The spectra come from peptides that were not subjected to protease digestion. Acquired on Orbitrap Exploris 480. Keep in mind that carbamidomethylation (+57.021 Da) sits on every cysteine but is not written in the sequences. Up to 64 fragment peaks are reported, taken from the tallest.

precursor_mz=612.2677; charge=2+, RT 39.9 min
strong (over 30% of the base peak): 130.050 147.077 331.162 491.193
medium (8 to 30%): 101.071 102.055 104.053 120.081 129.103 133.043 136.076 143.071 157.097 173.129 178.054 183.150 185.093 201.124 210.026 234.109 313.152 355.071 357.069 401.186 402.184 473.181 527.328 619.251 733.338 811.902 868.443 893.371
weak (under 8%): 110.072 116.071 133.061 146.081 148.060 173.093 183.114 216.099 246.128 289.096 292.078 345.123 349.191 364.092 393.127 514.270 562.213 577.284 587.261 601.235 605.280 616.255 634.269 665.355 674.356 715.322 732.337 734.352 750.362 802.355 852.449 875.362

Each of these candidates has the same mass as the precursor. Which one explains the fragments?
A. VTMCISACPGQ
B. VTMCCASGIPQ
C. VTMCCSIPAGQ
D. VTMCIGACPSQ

D, which is VTMCIGACPSQ.

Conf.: 99%
Annotated peaks: 147.077 -> y1; 234.109 -> y2; 331.162 -> y3; 491.193 -> y4; 619.251 -> y6; 732.337 -> y7; 201.124 -> b2; 605.280 -> b5; 733.338 -> b7; 893.371 -> b8; 130.050 -> y1-NH3; 216.099 -> y2-H2O; 313.152 -> y3-H2O; 473.181 -> y4-H2O; 601.235 -> y6-H2O; 183.114 -> b2-H2O; 715.322 -> b7-H2O; 875.362 -> b8-H2O; 173.129 -> a2; 577.284 -> a5; 157.097 -> internal PS-CO; 185.093 -> internal PS; 289.096 -> internal GAC; 292.078 -> internal MC; 345.123 -> internal CPS; 393.127 -> internal TMC; 402.184 -> internal CIGA; 101.071 -> imm. Q; 104.053 -> imm. M; 133.043 -> imm. C(cam)